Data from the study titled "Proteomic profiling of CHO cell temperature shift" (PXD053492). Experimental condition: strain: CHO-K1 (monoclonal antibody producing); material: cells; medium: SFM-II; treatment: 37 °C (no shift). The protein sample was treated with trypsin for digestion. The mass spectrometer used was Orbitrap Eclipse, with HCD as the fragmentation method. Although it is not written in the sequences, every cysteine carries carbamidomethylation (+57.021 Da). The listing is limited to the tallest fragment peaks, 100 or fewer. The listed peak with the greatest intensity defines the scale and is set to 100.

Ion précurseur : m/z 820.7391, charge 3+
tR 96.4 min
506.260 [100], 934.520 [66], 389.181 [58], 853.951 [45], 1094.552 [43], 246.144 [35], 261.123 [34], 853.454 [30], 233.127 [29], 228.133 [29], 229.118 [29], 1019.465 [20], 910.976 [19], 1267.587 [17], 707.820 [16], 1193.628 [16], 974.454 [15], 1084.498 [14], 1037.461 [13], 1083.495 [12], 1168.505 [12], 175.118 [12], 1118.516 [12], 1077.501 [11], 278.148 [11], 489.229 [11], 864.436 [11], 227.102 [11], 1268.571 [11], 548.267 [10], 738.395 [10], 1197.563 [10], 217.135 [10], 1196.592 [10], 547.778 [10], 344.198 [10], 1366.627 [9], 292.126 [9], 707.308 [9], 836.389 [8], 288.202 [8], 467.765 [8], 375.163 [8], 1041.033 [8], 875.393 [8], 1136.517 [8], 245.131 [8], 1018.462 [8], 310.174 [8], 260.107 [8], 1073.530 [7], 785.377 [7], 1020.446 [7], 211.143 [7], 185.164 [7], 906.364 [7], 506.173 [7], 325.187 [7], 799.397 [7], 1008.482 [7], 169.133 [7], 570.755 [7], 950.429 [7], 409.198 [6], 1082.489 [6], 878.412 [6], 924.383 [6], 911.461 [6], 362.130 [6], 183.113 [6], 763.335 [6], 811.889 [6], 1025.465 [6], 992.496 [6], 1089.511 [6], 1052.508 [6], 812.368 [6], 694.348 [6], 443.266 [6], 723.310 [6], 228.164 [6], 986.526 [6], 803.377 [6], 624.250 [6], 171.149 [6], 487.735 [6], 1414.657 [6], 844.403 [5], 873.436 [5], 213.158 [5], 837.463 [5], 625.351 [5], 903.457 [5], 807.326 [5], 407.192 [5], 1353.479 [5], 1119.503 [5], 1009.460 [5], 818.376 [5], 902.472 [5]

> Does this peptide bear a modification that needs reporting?
The answer is no.

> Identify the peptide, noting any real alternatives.
1) VKEMFGSGTACVVCPVSDILYK [near certain]

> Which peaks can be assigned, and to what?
{"y_8": 934.520, "int(KEM)": 389.181, "y_9": 1094.552, "b_19²⁺": 1019.465, "b_12": 1267.587, "y_10": 1193.628, "b_11": 1168.505, "y_6": 738.395, "y_9²⁺": 547.778, "b_13": 1366.627, "int(FGS)": 292.126, "b_8": 836.389, "y_8²⁺": 467.765, "y_2": 310.174, "b_2-NH3": 211.143, "b_10": 1008.482, "y_19²⁺": 1052.508, "b_15²⁺": 812.368, "b_15-H2O²⁺": 803.377, "y_7": 837.463, "int(PVSDIL)": 625.351, "b_8-H2O": 818.376}

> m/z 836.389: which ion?
At m/z 836.389: b_8, corresponding to the first 8 residues (VKEMFGSG), charge 1+.